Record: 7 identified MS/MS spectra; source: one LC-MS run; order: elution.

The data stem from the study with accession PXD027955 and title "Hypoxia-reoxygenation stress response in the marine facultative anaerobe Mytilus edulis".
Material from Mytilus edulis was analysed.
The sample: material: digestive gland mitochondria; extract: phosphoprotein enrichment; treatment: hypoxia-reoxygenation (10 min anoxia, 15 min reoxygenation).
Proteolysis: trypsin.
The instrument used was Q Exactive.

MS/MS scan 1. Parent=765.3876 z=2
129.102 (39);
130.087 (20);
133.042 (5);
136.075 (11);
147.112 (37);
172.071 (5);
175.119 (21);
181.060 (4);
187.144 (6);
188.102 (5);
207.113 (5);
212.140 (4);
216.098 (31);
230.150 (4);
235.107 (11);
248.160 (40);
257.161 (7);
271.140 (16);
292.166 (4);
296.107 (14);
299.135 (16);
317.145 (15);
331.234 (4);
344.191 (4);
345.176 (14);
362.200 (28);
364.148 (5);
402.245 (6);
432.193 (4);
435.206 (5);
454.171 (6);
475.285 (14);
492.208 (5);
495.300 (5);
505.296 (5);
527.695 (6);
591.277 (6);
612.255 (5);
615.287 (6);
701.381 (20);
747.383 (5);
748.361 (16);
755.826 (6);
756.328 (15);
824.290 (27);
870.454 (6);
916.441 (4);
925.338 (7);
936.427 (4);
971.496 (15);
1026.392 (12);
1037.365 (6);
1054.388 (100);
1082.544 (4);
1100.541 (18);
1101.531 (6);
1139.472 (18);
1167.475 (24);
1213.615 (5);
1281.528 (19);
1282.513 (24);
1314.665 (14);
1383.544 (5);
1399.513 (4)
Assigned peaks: 147.112 y1 | 505.296 y4 | 870.454 y7 | 971.496 y8 | 1100.541 y9 | 1213.615 y10 | 1314.665 y11 | 216.098 b2 | 317.145 b3 | 129.102 y1-H2O | 130.087 y1-NH3 | 1082.544 y9-H2O | 299.135 b3-H2O | 188.102 a2 | 136.075 imm(Y)
Putative peptide: SQTIETTTYKTEK, probability 98%
Protein: Protein 4.1 homolog,Cytoskeletal protein 4.1,Band 4.1-like protein 1,Band 4.1-like protein 2,Protein 4.1,Band 4.1-like protein 3 (MEDL_32026, A0A8S3SC82)

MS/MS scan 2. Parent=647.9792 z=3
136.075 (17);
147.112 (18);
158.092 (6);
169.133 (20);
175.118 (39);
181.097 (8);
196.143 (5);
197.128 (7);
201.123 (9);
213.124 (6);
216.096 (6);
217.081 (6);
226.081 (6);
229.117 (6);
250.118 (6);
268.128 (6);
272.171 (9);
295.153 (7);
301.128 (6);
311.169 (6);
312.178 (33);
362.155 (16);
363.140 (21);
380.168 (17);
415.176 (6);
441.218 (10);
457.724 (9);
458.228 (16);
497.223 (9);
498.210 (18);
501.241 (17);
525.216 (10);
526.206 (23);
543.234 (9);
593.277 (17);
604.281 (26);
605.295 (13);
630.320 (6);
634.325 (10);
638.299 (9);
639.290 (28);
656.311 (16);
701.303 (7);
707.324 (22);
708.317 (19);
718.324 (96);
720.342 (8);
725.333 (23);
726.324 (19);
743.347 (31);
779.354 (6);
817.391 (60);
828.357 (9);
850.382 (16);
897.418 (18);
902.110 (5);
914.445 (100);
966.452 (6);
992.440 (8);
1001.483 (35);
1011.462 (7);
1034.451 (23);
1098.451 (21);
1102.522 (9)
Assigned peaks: 175.118 y1 | 312.178 y2 | 441.218 y3 | 604.281 y4 | 718.324 y5 | 817.391 y6 | 914.445 y7 | 457.724 y7^2 | 1001.483 y8 | 501.241 y8^2 | 1102.522 y9 | 380.168 b3 | 543.234 b4 | 656.311 b5 | 743.347 b6 | 158.092 y1-NH3 | 295.153 y2-NH3 | 701.303 y5-NH3 | 897.418 y7-NH3 | 226.081 b2-NH3 | 362.155 b3-H2O | 363.140 b3-NH3 | 525.216 b4-H2O | 526.206 b4-NH3 | 638.299 b5-H2O | 639.290 b5-NH3 | 725.333 b6-H2O | 726.324 b6-NH3 | 169.133 internal-PV-CO | 197.128 internal-PV | 201.123 internal-IS | 301.128 internal-HY | 311.169 internal-PVN | 136.075 imm(Y)
Putative peptide: QNHYISPTSPVNYEHR, probability 99%
Protein: Uncharacterized protein (MEDL_47423, A0A8S3TU63)

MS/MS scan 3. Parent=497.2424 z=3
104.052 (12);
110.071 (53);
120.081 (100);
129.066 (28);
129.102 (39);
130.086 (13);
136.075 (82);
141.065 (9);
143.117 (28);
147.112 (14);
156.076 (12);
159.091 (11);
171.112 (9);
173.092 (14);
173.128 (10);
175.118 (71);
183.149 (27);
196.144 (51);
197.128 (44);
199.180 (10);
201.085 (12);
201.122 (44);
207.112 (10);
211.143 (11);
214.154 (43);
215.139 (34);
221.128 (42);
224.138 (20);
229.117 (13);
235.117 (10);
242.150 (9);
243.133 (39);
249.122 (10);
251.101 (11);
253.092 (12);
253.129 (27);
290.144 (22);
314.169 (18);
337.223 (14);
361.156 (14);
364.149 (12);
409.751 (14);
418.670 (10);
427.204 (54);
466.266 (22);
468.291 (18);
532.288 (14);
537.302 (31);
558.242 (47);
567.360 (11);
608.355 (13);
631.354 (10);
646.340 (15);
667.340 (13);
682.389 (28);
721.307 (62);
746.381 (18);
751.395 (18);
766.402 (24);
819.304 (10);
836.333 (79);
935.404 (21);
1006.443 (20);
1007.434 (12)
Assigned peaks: 175.118 y1 | 290.144 y2 | 427.204 y3 | 558.242 y4 | 721.307 y5 | 361.156 y5^2 | 836.333 y6 | 418.670 y6^2 | 935.404 y7 | 1006.443 y8 | 242.150 b2 | 819.304 y6-NH3 | 224.138 b2-H2O | 337.223 b3-H2O | 466.266 b4-H2O | 537.302 b5-H2O | 751.395 b7-H2O | 214.154 a2 | 143.117 internal-AV-CO | 171.112 internal-AV | 173.092 internal-EA-CO | 201.085 internal-EA | 215.139 internal-LE-CO | 243.133 internal-LE | 253.092 internal-HD | 314.169 internal-LEA | 104.052 imm(M) | 110.071 imm(H) | 136.075 imm(Y)
Putative peptide: QILEAVDYMHDR, probability 99%
Protein: CAMK1 (MEDL_66573, A0A8S3VBA8)

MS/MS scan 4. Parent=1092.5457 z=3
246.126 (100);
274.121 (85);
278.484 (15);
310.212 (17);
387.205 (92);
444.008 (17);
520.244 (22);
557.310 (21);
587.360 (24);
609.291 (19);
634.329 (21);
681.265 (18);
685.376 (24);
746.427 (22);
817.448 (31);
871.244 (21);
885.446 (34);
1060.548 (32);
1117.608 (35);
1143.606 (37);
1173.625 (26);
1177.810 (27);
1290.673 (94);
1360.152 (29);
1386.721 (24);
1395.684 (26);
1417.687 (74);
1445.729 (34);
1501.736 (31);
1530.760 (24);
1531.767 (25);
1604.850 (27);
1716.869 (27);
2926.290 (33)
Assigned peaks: 520.244 y5 | 746.427 y7 | 817.448 y8 | 1060.548 y10 | 1173.625 y11 | 1417.687 y13 | 1530.760 y14 | 1716.869 y15 | 1360.152 y24^2 | 1395.684 y25^2 | 1501.736 y27^2 | 274.121 b2 | 387.205 b3 | 557.310 b5 | 246.126 a2 | 1531.767 y14 13C
Putative peptide: C[Carbamidomethyl]ILVAASSQEEKDKWIEDLNEAIISSGNR, probability 90%
Protein: FARP2 (MEDL_32706, A0A8S3SE99)

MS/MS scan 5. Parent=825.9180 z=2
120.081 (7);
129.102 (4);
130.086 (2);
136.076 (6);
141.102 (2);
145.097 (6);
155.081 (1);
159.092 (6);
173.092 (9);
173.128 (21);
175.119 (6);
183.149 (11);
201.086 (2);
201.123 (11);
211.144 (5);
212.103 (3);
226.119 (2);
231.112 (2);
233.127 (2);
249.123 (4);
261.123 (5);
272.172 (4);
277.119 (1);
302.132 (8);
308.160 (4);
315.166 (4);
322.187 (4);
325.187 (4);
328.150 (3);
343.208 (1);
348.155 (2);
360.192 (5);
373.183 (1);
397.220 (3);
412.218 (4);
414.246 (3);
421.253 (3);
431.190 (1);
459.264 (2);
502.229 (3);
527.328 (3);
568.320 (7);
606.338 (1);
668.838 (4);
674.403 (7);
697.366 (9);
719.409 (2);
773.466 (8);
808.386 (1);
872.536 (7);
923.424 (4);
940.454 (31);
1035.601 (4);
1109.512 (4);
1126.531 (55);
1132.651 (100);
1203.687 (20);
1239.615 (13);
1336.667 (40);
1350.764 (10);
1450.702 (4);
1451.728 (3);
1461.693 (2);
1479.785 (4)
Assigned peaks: 175.119 y1 | 322.187 y2 | 421.253 y3 | 568.320 y4 | 697.366 y5 | 940.454 y7 | 1126.531 y8 | 1239.615 y9 | 1336.667 y10 | 668.838 y10^2 | 1450.702 y11 | 201.123 b2 | 315.166 b3 | 412.218 b4 | 923.424 y7-NH3 | 1109.512 y8-NH3 | 173.128 a2 | 183.149 internal-PL-CO | 211.144 internal-PL | 212.103 internal-NP | 249.123 internal-EF-CO | 277.119 internal-EF | 325.187 internal-LNP | 397.220 internal-PLW | 120.081 imm(F) | 159.092 imm(W)
Putative peptide: SLNPLWNEEFVFR, probability 99%
Protein: E3 ubiquitin-protein ligase (MEDL_45704, A0A8S3TH29)
Probably co-isolated: TAEFAPYVVFIAAPR (2+), giving 173.092 b2 | 272.172 y2 | 302.132 b3 | 343.208 y3 | 414.246 y4 | 527.328 y5 | 773.466 y7 | 872.536 y8 | 1035.601 y9 | 1132.651 y10 | 1203.687 y11 | 1350.764 y12

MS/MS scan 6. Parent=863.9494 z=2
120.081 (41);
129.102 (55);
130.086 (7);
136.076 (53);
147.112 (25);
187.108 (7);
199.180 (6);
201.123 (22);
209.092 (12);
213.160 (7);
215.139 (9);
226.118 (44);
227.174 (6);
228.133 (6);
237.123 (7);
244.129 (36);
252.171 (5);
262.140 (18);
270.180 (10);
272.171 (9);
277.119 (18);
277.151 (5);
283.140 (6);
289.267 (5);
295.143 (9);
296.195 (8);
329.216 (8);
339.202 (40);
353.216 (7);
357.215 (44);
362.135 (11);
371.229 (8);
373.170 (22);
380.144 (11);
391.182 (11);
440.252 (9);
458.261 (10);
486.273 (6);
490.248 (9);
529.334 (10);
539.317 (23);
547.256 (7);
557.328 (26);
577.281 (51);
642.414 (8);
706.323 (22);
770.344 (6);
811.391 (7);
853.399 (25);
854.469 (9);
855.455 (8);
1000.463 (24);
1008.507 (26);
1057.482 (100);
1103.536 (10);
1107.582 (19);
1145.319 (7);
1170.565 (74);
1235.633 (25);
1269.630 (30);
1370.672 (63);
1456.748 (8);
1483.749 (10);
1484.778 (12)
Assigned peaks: 147.112 y1 | 262.140 y2 | 391.182 y3 | 490.248 y4 | 577.281 y5 | 706.323 y6 | 853.399 y7 | 1000.463 y8 | 1057.482 y9 | 1170.565 y10 | 1269.630 y11 | 1370.672 y12 | 1483.749 y13 | 244.129 b2 | 357.215 b3 | 458.261 b4 | 557.328 b5 | 129.102 y1-H2O | 130.086 y1-NH3 | 373.170 y3-H2O | 226.118 b2-H2O | 339.202 b3-H2O | 440.252 b4-H2O | 539.317 b5-H2O | 329.216 a3 | 529.334 a5 | 187.108 internal-SV | 201.123 internal-TV | 213.160 internal-VI | 215.139 internal-LT | 270.180 internal-VIG | 277.119 internal-FE | 295.143 internal-FF | 371.229 internal-TVIG | 120.081 imm(F)
Putative peptide: DKLTVIGFFESVEDK, probability 99%
Protein: Protein disulfide-isomerase (MEDL_18638, A0A8S3RB33)

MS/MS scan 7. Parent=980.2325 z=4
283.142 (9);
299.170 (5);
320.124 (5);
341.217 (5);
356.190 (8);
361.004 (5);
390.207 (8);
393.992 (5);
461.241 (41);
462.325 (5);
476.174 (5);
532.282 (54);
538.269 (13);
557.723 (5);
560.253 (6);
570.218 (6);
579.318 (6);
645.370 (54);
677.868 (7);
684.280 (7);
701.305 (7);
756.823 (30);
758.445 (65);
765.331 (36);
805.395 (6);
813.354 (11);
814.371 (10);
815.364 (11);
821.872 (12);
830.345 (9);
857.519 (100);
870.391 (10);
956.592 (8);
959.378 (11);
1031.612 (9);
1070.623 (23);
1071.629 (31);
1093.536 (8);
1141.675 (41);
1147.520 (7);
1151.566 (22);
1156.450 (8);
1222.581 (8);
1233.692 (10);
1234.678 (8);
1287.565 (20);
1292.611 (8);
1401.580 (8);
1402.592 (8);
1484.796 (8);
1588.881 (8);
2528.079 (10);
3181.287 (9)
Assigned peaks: 390.207 y3 | 461.241 y4 | 532.282 y5 | 645.370 y6 | 758.445 y7 | 857.519 y8 | 956.592 y9 | 1070.623 y10 | 1141.675 y11 | 1484.796 y14 | 830.345 b8 | 959.378 b9 | 1287.565 b12 | 1401.580 b13 | 701.305 b13^2 | 765.331 b14^2 | 821.872 b15^2 | 684.280 b7-H2O | 1156.450 b11-H2O | 756.823 b14-NH3^2 | 813.354 b15-NH3^2 | 320.124 internal-DGF | 356.190 internal-LNQ | 1402.592 b13 13C
Putative peptide: SFGGHSEQENTLNQLLVEMDGFNTQANVVILAATNR, probability 90%
Protein: AFG3 (MEDL_41288, A0A8S3TA38)